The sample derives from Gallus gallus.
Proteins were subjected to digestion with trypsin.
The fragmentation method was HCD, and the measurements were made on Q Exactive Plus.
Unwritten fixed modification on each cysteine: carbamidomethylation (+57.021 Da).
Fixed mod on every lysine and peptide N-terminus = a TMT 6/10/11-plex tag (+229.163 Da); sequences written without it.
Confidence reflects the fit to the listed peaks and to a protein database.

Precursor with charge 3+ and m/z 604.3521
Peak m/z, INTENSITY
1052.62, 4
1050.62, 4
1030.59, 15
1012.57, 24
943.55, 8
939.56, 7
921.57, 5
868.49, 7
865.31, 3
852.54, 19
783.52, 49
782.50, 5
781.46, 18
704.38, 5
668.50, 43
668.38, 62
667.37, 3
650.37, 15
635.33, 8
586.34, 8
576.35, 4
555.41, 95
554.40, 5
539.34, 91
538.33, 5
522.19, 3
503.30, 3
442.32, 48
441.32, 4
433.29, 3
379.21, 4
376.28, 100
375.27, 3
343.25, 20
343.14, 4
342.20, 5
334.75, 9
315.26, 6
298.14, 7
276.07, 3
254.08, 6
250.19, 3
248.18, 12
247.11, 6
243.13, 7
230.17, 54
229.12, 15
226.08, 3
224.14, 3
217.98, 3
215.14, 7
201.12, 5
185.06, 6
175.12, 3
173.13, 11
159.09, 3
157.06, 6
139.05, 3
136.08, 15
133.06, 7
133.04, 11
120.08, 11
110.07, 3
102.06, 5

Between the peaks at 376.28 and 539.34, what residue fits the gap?
Measured gap 163.06 versus residue mass 163.06: a match to tyrosine (Y).

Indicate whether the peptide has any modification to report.
No modification to report.

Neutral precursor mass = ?
In daltons, 1810.034, from (m/z − 1.00728) × 3.

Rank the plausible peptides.
IVLLDCSLEYK
Certainty: 0.99

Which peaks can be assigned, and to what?
immonium E 102.06 | immonium C(cam) 133.04 | immonium Y 136.08 | internal SL-CO 173.13 | internal SL 201.12 | internal LE-CO 215.14 | internal LD 229.12 | tag ion 230.17 | internal LE 243.13 | internal DC 276.07 | a(1) 315.26 | internal LLD 342.20 | b(1) 343.25 | y(1) 376.28 | b(2) 442.32 | y(2) 539.34 | b(3) 555.41 | y(3)-H2O 650.37 | y(3) 668.38 | b(4) 668.50 | y(4) 781.46 | b(5) 783.52 | y(5) 868.49 | b(6) 943.55 | b(7)-H2O 1012.57

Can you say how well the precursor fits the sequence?
With a calculated m/z of 604.3511, the error comes to +1.6 ppm.

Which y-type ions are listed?
y1, y2, y3, y4 and y5.

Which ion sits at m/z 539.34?
m/z 539.34 corresponds to y(2), i.e. the last 2 residues (YK), charge 1+.

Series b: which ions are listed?
b1, b2, b3, b4, b5 and b6.